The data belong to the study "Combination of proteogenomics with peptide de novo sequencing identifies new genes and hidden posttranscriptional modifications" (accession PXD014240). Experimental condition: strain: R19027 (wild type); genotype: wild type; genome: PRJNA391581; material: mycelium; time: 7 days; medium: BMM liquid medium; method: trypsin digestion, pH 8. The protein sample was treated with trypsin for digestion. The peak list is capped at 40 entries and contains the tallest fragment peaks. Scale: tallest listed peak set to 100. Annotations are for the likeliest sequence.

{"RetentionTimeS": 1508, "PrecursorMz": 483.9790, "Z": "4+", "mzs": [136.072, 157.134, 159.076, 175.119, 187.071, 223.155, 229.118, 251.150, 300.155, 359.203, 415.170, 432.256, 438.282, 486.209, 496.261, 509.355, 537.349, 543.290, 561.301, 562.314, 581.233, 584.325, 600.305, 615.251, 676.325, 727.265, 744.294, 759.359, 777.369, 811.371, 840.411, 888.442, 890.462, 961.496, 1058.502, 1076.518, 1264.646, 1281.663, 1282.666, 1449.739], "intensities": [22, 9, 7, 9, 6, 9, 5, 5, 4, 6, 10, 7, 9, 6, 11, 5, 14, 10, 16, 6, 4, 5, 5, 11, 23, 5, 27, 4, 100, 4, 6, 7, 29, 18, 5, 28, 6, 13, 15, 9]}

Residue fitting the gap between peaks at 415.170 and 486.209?
With a residue mass of 71.037, alanine (A) matches the gap of 71.039.

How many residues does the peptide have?
Residues: 16.

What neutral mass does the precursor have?
The neutral mass is 1931.887 Da, from (m/z − 1.00728) × 4.

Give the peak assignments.
159.076 = internal DA-CO, 175.119 = y1+, 187.071 = internal DA, 229.118 = internal LD, 300.155 = internal LDA, 415.170 = b3+, 432.256 = y3+, 486.209 = b4+, 543.290 = y4-H2O+, 561.301 = y4+, 615.251 = b5+, 676.325 = y5+, 727.265 = b6-NH3+, 744.294 = b6+, 759.359 = y6-H2O+, 777.369 = y6+, 890.462 = y7+, 961.496 = y8+, 1058.502 = y9-H2O+, 1076.518 = y9+

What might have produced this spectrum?
YNHAEELDAITDEKER, near certain

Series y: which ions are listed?
y1, y3, y4, y5, y6, y7, y8 and y9.

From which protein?
Carbonic anhydrase (cas1, C1L335), residues 132 to 147.

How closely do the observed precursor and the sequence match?
m/z calculated: 483.9788. Resulting error: +0.4 ppm.

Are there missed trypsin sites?
1 (after K14).